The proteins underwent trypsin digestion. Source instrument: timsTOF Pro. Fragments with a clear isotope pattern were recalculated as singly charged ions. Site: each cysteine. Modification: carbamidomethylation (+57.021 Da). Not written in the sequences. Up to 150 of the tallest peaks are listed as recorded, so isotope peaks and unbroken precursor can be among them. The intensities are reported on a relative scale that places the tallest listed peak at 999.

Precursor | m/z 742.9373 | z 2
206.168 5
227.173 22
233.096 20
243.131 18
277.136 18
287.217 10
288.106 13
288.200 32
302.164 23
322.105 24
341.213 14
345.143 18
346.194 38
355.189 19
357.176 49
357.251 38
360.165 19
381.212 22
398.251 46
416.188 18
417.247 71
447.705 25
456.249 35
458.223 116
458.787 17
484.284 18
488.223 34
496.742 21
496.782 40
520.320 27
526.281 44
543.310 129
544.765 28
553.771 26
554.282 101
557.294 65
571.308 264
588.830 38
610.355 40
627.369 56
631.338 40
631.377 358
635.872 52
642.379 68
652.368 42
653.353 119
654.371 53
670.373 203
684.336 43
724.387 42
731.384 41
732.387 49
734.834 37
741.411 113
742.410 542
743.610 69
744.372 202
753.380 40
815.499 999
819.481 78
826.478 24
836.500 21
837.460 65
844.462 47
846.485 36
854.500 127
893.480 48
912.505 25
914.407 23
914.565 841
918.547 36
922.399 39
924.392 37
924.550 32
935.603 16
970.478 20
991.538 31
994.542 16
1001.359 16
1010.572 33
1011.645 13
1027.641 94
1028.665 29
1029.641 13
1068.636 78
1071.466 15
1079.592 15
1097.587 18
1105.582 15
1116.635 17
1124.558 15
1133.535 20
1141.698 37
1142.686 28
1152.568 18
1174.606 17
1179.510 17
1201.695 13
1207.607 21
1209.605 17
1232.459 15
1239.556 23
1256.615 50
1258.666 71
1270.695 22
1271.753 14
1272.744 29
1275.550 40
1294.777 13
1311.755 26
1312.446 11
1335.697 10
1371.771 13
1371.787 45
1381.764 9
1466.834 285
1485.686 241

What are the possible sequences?
LTENLVALK(hib)EIR
Posterior probability: 0.90
Alternatives: -

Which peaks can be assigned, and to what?
| m/z | ion |
|---|---|
| 815.499 | y6+ |
| 914.565 | y7+ |
| 631.377 | y4+ |
| 571.308 | b5+ |
| 670.373 | b6+ |
| 543.310 | a5+ |
| 854.500 | b8+ |
| 653.353 | b6-NH3+ |
| 458.223 | b4+ |
| 554.282 | b5-NH3+ |
| 1027.641 | y8+ |
| 1068.636 | b9+ |
| 417.247 | y3+ |
| 642.379 | a6+ |
| 837.460 | b8-NH3+ |
| 627.369 | y10-NH3++ |
| 635.872 | y10++ |
| 357.176 | int ENL |
| 1371.787 | y11+ |
| 652.368 | b6-H2O+ |
| 724.387 | b7-NH3+ |
| 1141.698 | y9+ |
| 456.249 | int ENLV |
| 288.200 | y2+ |
| 836.500 | b8-H2O+ |
| 345.143 | int TEN |